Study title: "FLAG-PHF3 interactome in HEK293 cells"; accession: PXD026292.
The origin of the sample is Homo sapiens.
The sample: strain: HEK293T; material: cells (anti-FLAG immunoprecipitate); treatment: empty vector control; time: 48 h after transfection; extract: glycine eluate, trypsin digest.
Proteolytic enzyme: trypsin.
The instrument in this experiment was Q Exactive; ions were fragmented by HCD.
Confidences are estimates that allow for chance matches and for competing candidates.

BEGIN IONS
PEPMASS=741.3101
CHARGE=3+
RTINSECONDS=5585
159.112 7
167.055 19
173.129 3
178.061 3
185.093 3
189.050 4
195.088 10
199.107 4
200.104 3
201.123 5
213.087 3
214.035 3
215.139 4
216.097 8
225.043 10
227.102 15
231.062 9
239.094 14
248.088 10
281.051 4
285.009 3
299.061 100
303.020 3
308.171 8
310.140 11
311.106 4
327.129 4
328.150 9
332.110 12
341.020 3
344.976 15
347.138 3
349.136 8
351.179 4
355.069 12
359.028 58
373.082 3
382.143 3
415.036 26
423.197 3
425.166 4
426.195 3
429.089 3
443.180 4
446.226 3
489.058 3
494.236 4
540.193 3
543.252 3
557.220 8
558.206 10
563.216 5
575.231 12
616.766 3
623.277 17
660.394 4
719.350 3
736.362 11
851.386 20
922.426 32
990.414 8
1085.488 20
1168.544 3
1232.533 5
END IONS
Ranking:
  GHLDAELDAYM(ox)AQTDPETND, probability 99%
Calculated monoisotopic mass: 2220.9117 Da; Precursor mass error: -1.5 ppm; Explained intensity: 38%; Backbone bonds with an ion: 13 of 19; Precursor neutral mass: 2220.908 Da; Order not shown by the fragments: G1-H2, A12-D15, P16-E17, N19-D20
Annotated peaks: b2 at 195.09, y2-17 at 231.06, y2 at 248.09, b3 at 308.17, int PET-18 at 310.14, int PET at 328.15, y3-17 at 332.11, int M(ox)AQ at 347.14, y3 at 349.14, int AYM(ox) at 382.14, b4 at 423.20, b8^2 at 426.20, int TDPE at 443.18, b5 at 494.24, b10^2 at 543.25, y5-18 at 557.22, y5-17 at 558.21, y5 at 575.23, b11^2 at 616.77, b6 at 623.28, b7 at 736.36, b8 at 851.39, b9 at 922.43, b10 at 1085.49, b11 at 1232.53